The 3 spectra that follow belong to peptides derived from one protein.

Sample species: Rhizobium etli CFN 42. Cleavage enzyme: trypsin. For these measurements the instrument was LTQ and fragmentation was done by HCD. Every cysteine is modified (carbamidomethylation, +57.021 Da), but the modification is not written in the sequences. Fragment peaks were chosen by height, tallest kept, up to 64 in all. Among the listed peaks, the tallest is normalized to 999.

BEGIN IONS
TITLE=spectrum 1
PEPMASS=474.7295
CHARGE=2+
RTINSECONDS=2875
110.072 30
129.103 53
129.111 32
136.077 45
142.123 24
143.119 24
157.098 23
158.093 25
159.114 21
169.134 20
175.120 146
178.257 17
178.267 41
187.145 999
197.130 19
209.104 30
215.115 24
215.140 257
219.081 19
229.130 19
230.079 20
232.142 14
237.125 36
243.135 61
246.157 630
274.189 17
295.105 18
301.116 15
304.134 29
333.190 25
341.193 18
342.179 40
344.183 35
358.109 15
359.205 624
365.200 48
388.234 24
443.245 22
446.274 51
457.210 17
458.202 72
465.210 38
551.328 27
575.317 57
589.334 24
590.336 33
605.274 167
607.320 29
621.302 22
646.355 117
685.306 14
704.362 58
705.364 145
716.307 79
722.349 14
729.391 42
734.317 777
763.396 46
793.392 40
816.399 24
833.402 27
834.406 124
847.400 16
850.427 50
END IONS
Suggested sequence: TIEMDPSR, 0.98
Ion assignments: 158.093 y_1-NH3; 175.120 y_1; 187.145 a_2; 197.130 b_2-H2O; 215.140 b_2; 243.135 internal IE; 341.193 y_3-H2O; 342.179 y_3-NH3; 344.183 b_3; 359.205 y_3; 457.210 b_4-H2O; 605.274 y_5; 716.307 y_6-H2O; 734.317 y_6; 847.400 y_7
Looks chimeric with: GVM(ox)AELTGR, charge 2, m/z 475.24; its peaks: 157.098 b_2; 232.142 y_2; 304.134 b_3; 333.190 y_3; 446.274 y_4; 575.317 y_5; 646.355 y_6; 793.392 y_7

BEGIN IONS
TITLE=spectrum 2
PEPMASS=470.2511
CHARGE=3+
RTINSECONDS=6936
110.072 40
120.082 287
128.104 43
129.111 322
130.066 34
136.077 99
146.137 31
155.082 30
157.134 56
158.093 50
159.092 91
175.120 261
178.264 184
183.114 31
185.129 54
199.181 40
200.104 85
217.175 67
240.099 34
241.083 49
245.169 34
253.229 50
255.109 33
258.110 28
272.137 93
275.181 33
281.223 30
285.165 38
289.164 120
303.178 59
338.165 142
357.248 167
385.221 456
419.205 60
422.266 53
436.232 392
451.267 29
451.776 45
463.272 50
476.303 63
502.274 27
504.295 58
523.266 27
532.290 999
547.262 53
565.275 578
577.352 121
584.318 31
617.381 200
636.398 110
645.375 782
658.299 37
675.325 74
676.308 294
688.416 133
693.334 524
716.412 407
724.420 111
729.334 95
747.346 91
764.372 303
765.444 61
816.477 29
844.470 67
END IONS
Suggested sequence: RLDFLAQEFNR, 0.99
Ion assignments: 120.082 F immonium; 157.134 internal LA-CO; 158.093 y_1-NH3; 175.120 y_1; 185.129 internal LA; 200.104 internal AQ; 240.099 internal QE-H2O; 258.110 internal QE; 272.137 y_2-NH3; 289.164 y_2; 338.165 y_5-H2O²⁺; 385.221 b_3; 419.205 y_3-NH3; 436.232 y_3; 504.295 a_4; 532.290 b_4; 547.262 y_4-H2O; 565.275 y_4; 617.381 a_5; 645.375 b_5; 675.325 y_5-H2O; 676.308 y_5-NH3; 688.416 a_6; 693.334 y_5; 716.412 b_6; 747.346 y_6-NH3; 764.372 y_6; 816.477 a_7; 844.470 b_7

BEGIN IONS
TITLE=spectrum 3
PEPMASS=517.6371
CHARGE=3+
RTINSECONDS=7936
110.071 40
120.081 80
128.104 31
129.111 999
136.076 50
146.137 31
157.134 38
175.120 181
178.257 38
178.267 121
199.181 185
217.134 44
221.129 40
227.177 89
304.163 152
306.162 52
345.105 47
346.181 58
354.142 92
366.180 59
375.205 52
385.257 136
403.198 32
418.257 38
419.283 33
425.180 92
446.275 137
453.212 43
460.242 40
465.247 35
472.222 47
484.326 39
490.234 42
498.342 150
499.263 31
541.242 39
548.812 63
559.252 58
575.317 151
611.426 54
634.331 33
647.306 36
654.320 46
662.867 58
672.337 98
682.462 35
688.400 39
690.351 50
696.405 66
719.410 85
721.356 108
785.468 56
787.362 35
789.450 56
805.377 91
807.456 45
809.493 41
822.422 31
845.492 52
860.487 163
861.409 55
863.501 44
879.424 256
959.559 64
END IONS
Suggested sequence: ILLDHVATIEGLTR, 0.99
Ion assignments: 110.071 H immonium; 175.120 y_1; 199.181 a_2; 227.177 b_2; 366.180 internal LDH; 446.275 y_4; 465.247 internal LDHV; 548.812 y_10²⁺; 575.317 y_5; 662.867 y_12²⁺; 688.400 y_6; 719.410 y_13²⁺; 789.450 y_7; 845.492 b_8-H2O; 860.487 y_8; 863.501 b_8; 959.559 y_9

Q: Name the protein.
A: Hypothetical conserved protein (RHE_CH01447, Q2KA86).

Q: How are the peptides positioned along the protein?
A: ILLDHVATIEGLTR (160-173), TIEMDPSR (174-181), RLDFLAQEFNR (249-259).

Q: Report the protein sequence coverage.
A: 11% of the protein: 33 of 295 residues.